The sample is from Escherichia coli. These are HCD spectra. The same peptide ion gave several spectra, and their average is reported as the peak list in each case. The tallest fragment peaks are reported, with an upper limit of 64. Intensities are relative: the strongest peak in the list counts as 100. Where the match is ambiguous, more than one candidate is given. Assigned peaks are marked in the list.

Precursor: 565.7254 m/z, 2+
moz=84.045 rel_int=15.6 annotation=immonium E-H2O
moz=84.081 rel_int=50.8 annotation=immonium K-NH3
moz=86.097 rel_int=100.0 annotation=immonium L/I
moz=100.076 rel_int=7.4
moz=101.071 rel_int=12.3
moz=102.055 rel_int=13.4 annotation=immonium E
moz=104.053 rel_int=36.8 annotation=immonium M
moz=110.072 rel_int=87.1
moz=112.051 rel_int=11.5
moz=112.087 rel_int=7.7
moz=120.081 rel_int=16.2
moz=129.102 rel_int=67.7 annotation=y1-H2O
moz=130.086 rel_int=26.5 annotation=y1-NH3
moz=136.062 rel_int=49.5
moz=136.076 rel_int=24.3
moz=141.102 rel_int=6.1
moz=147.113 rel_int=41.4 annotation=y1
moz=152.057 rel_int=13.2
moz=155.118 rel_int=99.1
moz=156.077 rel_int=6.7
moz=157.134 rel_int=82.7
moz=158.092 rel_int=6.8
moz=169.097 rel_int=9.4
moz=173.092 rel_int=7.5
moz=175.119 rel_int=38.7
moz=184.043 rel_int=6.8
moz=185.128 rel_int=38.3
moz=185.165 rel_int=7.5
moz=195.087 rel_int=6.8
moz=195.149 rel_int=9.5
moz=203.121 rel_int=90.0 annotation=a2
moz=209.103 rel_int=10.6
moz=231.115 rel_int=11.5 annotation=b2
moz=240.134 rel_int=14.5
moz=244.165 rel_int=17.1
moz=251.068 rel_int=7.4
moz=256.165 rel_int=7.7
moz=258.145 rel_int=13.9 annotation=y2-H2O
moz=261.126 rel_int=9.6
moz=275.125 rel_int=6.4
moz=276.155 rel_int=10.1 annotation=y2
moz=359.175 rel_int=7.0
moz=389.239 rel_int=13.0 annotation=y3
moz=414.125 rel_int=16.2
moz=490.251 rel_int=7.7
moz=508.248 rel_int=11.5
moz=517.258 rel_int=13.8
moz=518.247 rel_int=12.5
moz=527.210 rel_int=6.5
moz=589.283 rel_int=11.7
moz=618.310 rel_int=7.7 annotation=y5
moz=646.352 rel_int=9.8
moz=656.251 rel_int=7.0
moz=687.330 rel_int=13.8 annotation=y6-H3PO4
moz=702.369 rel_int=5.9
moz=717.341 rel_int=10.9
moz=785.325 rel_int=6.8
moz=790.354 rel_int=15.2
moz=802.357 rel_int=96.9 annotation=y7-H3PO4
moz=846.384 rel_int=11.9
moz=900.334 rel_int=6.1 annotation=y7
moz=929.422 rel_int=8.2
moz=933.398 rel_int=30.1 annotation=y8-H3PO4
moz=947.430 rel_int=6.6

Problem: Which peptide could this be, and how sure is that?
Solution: VMDS[+79.9663]NDLEK, 99%

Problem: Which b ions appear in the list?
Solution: b2.

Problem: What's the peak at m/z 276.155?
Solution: m/z 276.155 = y2; the last 2 residues (EK), charge 1+.

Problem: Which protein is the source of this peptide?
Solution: Large ribosomal subunit assembly factor BipA (bipA, P0DTT0), residues 42 to 50.

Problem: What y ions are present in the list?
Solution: y1, y2, y3, y5 and y7.